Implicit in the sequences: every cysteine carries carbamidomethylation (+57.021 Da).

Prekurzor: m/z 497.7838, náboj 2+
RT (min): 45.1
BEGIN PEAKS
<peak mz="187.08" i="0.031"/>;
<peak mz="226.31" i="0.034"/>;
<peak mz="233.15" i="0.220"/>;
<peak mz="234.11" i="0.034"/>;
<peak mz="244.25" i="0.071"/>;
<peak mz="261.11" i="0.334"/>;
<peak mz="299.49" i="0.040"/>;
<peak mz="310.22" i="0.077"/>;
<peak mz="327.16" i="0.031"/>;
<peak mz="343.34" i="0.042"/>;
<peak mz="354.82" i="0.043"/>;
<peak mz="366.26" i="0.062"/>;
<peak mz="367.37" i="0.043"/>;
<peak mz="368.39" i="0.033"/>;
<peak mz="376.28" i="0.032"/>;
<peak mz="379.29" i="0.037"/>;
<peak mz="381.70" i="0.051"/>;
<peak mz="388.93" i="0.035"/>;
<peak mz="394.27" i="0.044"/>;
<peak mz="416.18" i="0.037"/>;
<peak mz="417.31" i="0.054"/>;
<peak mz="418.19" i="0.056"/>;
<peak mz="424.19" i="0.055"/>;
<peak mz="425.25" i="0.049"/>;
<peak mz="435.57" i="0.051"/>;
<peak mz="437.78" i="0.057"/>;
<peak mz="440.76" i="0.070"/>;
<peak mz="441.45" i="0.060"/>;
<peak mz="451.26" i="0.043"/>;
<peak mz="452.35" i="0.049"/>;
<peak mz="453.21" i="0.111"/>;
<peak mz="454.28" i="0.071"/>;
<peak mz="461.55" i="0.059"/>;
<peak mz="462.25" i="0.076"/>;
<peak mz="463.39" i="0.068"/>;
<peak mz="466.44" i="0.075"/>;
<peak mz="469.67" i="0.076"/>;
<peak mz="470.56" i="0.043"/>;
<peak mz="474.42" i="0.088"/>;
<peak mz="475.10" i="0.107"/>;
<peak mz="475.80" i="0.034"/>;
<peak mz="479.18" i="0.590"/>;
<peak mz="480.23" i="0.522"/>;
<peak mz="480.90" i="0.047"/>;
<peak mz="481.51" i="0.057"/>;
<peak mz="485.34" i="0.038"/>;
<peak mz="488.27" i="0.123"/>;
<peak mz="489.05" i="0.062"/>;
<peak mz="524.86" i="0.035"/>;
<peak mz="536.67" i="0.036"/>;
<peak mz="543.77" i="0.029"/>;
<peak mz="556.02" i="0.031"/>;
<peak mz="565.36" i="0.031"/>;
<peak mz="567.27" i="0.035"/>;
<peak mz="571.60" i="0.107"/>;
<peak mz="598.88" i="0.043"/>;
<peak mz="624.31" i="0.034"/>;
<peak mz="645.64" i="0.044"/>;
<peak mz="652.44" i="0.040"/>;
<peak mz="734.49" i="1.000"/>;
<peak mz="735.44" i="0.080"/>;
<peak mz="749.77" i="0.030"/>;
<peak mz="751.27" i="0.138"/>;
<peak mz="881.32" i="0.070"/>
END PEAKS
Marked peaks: 244.25 [y2 +PK]; 343.34 [y3 +V]; 571.60 [y5 +DI]; 734.49 [y6 +Y]; 261.11 [b2 +LF]; 424.19 [b3 +Y]; 652.44 [b5 +DI]; 751.27 [b6 +V]; 233.15 [a2]; 735.44 [y6 M+1]
Peptide: LFYDIVPK (highly likely)
Chemical formula: C50H75N9O12
Theoretical neutral mass: 993.5535 Da
Precursor error: -0.5 ppm
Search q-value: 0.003
Measured neutral mass: 993.553 Da
Order not fixed by the main ion series: L1-F2, D4-I5, P7-K8

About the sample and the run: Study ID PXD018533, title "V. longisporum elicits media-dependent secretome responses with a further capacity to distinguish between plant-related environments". Taxonomy: Verticillium longisporum. Recorded for this sample: strain: Vl43; material: culture supernatant (exoproteome); medium: simulated xylem medium; time: 4 days in test medium after 4 days pre-culture. For digestion, trypsin was used. Fragment spectra were generated by CID and measured on LTQ Orbitrap Velos. Fragment masses are of low resolution, good to about 0.5 m/z.